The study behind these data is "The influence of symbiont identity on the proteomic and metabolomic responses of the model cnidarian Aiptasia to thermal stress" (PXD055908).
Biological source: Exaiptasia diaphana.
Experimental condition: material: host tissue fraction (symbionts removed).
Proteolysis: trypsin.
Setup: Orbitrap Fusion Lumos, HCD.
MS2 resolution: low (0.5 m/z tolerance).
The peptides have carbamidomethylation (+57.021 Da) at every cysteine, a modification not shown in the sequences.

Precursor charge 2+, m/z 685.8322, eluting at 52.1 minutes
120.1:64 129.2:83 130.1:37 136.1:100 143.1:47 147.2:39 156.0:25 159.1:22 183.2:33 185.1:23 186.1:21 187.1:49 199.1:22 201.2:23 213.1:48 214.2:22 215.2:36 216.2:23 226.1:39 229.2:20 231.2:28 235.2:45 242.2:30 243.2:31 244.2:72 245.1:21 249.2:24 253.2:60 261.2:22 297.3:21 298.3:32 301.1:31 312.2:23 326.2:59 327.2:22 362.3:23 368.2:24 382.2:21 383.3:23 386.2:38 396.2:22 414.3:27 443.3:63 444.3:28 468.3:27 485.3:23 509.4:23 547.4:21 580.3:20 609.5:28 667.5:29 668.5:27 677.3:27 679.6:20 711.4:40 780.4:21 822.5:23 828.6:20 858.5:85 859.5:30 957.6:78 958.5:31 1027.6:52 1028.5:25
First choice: GGEGLVFSDFTNK 0.99
Matched intensity: 34% | Backbone bonds with an ion: 9 of 12 | Measured neutral mass: 1369.650 Da | Residues whose order the peaks leave open: G1-E3, S8-D9
Explained peaks: Imm-F (120.1); y1-H2O (129.2); y1 (147.2); b3-H2O (226.1); y2-H2O (243.2); b3 (244.2); y2 (261.2); b4 (301.1); y3 (362.3); b5-H2O (396.2); b5 (414.3); a6 (485.3); y4 (509.4); y6 (711.4); y7 (858.5); y7 13C (859.5); y8 (957.6); y8 13C (958.5)